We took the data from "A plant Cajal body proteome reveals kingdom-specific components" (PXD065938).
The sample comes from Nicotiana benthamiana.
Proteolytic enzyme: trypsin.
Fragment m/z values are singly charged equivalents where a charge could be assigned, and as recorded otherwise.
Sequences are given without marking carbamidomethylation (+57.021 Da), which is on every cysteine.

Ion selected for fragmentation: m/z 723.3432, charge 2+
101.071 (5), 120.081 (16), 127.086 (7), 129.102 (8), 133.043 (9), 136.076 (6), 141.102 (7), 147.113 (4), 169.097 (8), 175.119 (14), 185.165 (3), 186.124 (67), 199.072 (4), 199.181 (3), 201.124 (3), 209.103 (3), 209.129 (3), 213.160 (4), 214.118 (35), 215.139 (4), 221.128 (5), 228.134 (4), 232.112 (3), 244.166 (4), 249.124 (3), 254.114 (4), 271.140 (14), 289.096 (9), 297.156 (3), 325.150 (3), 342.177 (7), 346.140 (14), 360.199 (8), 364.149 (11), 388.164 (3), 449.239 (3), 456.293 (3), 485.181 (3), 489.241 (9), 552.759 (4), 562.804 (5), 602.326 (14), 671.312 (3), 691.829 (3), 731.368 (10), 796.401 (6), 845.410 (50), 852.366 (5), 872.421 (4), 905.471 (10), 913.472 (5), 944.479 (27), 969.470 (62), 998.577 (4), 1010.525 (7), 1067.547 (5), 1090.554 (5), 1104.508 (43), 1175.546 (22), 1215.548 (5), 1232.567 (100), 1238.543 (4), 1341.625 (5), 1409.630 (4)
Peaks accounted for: immonium C(cam) (133.04); y1 (175.12); a2 (186.12); b2 (214.12); int VGA (228.13); b3-NH3 (254.11); b3 (271.14); int GAC (289.10); b4-NH3 (325.15); b4 (342.18); y3 (360.20); int VGAC (388.16); b5-NH3 (485.18); y4 (489.24); y9^2 (552.76); y5 (602.33); y6 (731.37); y7 (845.41); y8 (944.48); y9 (1104.51); y10 (1175.55); y11-NH3 (1215.55); y11 (1232.57)
Proposed peptide: NVGACVNELENAR (99%)
Modifications: only the fixed ones; Elemental formula: C57H96N20O22S; Calculated monoisotopic mass: 1444.6729 Da; Matched intensity: 63%; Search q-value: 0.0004; Measured neutral mass: 1444.672 Da